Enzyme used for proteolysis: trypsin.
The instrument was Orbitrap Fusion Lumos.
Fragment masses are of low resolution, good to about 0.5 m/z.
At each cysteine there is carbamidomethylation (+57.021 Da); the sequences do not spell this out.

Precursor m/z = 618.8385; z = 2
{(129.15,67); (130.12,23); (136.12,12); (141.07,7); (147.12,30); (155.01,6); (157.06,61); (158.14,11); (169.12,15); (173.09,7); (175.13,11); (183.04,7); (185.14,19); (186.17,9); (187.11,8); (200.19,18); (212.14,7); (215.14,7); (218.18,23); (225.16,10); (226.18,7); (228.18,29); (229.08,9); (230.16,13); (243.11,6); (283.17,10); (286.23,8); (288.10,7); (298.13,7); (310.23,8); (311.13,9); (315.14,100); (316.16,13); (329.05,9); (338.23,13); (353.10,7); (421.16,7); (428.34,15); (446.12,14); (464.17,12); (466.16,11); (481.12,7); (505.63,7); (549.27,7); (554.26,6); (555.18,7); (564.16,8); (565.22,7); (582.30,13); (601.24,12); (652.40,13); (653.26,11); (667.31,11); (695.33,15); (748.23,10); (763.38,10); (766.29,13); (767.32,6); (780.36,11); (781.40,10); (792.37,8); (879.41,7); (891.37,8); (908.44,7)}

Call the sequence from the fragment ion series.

The 2+ precursor ion, m/z 618.8385, has neutral mass 1235.662 Da.

The y series goes from the C-terminus, and its starting value is water plus a proton (19.018):
y1 147.12: +128.10 = K/Q
y2 218.18: +71.06 = A
y3 315.14: +96.96 = P
y4 428.34: +113.20 = L/I
y6 652.40: +224.06 = a gap (could be H + S, in either order)
y7 780.36: +127.96 = K/Q
y8 908.44: +128.08 = K/Q
Taking the last y ion from MH+ leaves 328.23 = an unresolved gap

The b series goes from the N-terminus, and its starting value is a proton (1.007):
b(n) 157.06: +156.05 = a gap (could be R, or G + V, in either order)
b(n) 228.18: +71.12 = A
b(n) 329.05: +100.87 = T

Partial sequence: (156.05 Da)AT(K/Q)(K/Q)(224.06 Da)LPA(K/Q). Any L could be I.

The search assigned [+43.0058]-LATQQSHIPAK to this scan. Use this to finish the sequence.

156.05 = [+43.0058]-L (calculated 156.090)
224.06 = SH (calculated 224.091)
Peptide mass: 1235.662 Da (calculated).

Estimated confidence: 0.90
Peak labels: 315.14 is y3 | 129.15 is a1 | 157.06 is b1 | 147.12 is y1 | 228.18 is b2 | 218.18 is y2 | 200.19 is a2 or y2-H2O | 428.34 is y4 | 652.40 is y6 | 780.36 is y7 | 283.17 is y5 2+ | 763.38 is y7-NH3 | 311.13 is b3-H2O | 329.05 is b3 | 792.37 is b7-NH3 | 908.44 is y8 | 298.13 is y3-NH3